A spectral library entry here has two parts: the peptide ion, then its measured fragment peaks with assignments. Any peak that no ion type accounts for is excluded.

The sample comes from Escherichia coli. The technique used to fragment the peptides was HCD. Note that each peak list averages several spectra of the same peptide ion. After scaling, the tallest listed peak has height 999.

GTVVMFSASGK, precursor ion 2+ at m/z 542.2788
104.0535	128	imm(M)
120.0813	294	imm(F)
129.1027	386	y1-H2O+
130.0868	111	y1-NH3+
131.0819	140	a2+
141.0662	138	b2-H2O+
147.1132	187	y1+
171.1496	295	internal VV-CO
186.1241	106	y2-H2O+
199.1445	145	internal VV
201.1239	101	internal TV
203.1217	117	internal VM-CO
204.1348	276	y2+
231.1168	113	internal VM
240.1348	999	b3-H2O+
258.1456	331	b3+
279.1169	91	internal MF
291.1669	426	y3+
329.2194	91	a4+
357.2135	95	b4+
362.2050	220	y4+
449.2369	406	y5+
596.3050	640	y6+
727.3457	951	y7+
826.4147	615	y8+
925.4835	139	y9+
Estimated probability: 99%